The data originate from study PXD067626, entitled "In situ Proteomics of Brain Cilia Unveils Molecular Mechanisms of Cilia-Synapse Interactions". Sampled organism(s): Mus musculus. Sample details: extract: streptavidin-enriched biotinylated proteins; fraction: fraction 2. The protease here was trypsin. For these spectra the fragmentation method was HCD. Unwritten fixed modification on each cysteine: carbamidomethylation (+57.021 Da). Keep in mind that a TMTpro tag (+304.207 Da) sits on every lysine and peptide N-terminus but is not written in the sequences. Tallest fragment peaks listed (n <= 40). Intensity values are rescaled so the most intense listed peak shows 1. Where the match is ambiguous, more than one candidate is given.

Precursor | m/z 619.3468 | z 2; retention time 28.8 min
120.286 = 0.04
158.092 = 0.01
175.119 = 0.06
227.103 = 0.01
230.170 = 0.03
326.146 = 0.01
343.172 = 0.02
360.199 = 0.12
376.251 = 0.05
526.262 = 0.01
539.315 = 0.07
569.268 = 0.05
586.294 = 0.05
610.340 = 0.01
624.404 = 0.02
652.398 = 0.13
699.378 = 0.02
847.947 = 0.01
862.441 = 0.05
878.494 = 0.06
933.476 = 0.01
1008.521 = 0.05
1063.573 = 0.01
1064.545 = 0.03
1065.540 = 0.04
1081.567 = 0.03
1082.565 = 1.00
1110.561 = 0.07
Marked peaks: [(158.092, "y1-NH3"), (175.119, "y1"), (343.172, "y3-NH3"), (360.199, "y3"), (376.251, "b1"), (539.315, "b2"), (569.268, "y5-NH3"), (586.294, "y5"), (610.340, "precursor-H2O^2+"), (624.404, "a3"), (652.398, "b3"), (699.378, "y6"), (862.441, "y7"), (878.494, "b5"), (1063.573, "b7")]
ID: AYIPEGQR (0.99)
PTMs: only the fixed ones
Error: +0.3 ppm
Backbone bonds with an ion: 5 of 7
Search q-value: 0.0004
Residues whose order the peaks leave open: P4-E5, G6-Q7